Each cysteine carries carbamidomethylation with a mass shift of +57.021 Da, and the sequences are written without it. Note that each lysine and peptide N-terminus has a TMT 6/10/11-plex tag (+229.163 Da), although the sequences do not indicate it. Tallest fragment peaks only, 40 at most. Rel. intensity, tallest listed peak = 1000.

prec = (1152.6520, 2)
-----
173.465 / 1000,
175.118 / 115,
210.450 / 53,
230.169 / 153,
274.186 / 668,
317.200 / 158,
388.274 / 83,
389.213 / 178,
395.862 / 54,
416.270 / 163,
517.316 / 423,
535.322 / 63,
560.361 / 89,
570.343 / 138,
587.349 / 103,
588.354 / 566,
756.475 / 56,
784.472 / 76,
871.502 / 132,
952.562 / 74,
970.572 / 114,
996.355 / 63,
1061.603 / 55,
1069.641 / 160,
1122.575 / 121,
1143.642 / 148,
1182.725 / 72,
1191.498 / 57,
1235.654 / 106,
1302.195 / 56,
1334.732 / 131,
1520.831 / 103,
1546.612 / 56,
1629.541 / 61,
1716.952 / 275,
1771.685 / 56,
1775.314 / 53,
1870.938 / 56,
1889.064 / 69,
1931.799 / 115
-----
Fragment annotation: y1 = 175.12, y2 = 274.19, y3 = 389.21, y10 = 1122.58, y11 = 1235.65, y12 = 1334.73, y14 = 1520.83, y16 = 1716.95, b1 = 317.20, b2 = 416.27, b3 = 517.32, b4 = 588.35, b6 = 784.47, b7 = 871.50, b8 = 970.57, b9 = 1069.64, b10 = 1182.73, b4-H2O = 570.34, b8-H2O = 952.56, a2 = 388.27, a4 = 560.36, a6 = 756.48, precursor-H2O 2+ = 1143.64, intact tag = 230.17
Peptide: SVTAPVSVVISAFTLVDDVR
Conf.: 0.99
PTMs: only the fixed ones | Calculated mass: 2303.2940 Da | Precursor mass error: -2.0 ppm | Bonds covered: 12 of 19 | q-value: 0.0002

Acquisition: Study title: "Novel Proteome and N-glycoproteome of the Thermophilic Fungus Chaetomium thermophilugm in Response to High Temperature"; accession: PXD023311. The sample was obtained from Thermochaetoides thermophila. Recorded for this sample: strain: CGMCC 3.17990; material: mycelium; medium: CCM medium; time: 3 days growth; temperature: 30, 50 and 55 °C mixed in one TMT set; fraction: 3. The protease used was trypsin. Spectra from Q Exactive Plus, fragmentation method HCD.